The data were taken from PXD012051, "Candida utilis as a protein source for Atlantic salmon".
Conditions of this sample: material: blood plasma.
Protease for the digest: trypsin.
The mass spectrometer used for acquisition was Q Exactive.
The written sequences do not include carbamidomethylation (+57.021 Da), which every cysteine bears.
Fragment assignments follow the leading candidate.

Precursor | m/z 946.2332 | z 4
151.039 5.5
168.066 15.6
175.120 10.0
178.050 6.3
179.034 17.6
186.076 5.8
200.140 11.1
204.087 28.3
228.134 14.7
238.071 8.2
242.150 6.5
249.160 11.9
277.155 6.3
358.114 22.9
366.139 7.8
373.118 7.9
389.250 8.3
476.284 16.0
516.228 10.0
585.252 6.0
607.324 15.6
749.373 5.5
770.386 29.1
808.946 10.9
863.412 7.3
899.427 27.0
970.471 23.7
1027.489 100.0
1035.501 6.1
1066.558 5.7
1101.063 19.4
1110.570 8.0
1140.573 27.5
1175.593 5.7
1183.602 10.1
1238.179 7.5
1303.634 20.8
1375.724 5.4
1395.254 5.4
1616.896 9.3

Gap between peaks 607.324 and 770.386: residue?
The gap equals 163.062 and corresponds to tyrosine (Y), which has a residue mass of 163.063.

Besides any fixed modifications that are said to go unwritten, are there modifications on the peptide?
No, there is none to report.

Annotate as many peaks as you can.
{"175.120": "y1", "389.250": "y3", "476.284": "y4", "607.324": "y5", "770.386": "y6", "899.427": "y7", "970.471": "y8", "1027.489": "y9", "1140.573": "y10", "1303.634": "y11", "228.134": "b2", "749.373": "b6", "1035.501": "b9", "1375.724": "b12", "1616.896": "b14", "808.946": "b14^2", "1066.558": "b19^2", "1183.602": "b21^2", "1101.063": "b20-H2O^2", "200.140": "a2", "242.150": "int. QL", "249.160": "int. LY-CO", "277.155": "int. LY", "516.228": "int. PTTTD"}

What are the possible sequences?
#1 NLMFKDSAQKLVQLPTTTDSFLYLGAEYMSTIR: very strong, 99%

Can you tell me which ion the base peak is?
That peak, m/z 1027.489, is y9: the last 9 residues (GAEYMSTIR), charge 1+.

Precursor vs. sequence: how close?
Calculated m/z: 946.2349; error: -1.8 ppm.